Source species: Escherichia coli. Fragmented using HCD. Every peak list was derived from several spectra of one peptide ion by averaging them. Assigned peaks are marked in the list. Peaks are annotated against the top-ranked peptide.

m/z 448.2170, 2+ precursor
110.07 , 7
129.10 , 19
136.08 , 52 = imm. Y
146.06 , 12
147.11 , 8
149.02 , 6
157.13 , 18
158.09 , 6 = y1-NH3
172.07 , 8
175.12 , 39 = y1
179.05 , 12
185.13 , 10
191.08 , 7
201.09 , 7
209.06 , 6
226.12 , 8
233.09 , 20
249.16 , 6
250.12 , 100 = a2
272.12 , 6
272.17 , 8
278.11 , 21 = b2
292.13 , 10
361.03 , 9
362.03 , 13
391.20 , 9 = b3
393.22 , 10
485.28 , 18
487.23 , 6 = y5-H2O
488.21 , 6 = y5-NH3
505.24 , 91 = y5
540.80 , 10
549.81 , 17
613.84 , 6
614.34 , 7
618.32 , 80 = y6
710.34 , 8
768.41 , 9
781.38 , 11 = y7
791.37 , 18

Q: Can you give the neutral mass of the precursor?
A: The calculation (m/z − 1.00728) × 2 returns 894.419 Da.

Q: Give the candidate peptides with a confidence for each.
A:
#1 NYIGTGDR [99%]

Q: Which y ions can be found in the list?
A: y1, y5, y6 and y7.

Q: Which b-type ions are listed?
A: b2 and b3.

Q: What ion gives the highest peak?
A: m/z 250.12 is identified as a2, representing the first 2 residues (NY), charge 1+, minus CO.

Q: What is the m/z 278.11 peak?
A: m/z 278.11 = b2; the first 2 residues (NY), charge 1+.